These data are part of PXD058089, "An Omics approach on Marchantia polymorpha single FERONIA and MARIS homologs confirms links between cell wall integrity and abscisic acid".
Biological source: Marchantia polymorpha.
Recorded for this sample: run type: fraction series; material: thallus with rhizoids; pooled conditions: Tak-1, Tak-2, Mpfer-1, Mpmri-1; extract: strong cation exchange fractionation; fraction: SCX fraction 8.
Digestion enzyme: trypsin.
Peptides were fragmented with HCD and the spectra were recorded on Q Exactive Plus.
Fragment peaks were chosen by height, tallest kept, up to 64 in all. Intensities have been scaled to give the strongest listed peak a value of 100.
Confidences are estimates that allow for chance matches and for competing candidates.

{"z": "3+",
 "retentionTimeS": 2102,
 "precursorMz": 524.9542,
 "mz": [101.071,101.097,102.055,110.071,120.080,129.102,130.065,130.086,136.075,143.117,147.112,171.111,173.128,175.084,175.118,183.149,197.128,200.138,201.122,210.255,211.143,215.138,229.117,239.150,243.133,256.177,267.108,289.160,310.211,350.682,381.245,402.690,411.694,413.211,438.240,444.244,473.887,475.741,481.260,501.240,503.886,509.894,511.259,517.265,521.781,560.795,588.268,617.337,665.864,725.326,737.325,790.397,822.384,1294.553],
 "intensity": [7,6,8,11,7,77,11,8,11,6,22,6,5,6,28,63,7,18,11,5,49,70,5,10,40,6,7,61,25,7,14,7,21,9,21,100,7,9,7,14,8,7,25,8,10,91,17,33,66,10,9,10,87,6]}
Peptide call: LEPLVAKPHSPDNR
Assignment confidence: 99%
Chemical formula: C69H113N21O21
Calculated mass: 1571.8420 Da
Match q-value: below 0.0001
Source protein: Aconitase/3-isopropylmalate dehydratase large subunit alpha/beta/alpha domain-containing protein (AXG93_1783s1150, A0A176VF13)
Protein positions: 349-362
Order taken from the database: L1-E2, P11-D12
Peak labels:
444.24	y12^3
560.80	y10^2
822.38	y7
215.14	a2
665.86	y12^2
183.15	internal PL-28
289.16	y2
211.14	internal PL
243.13	b2
617.34	y11^2
175.12	y1
310.21	internal PLV
511.26	y9^2
411.69	y7^2
200.14	internal AK
588.27	y5
381.25	internal PLVA
501.24	y4
110.07	immonium H
725.33	y6
475.74	y8^2
102.06	immonium E
402.69	y7-18^2
171.11	internal VA
143.12	internal VA-28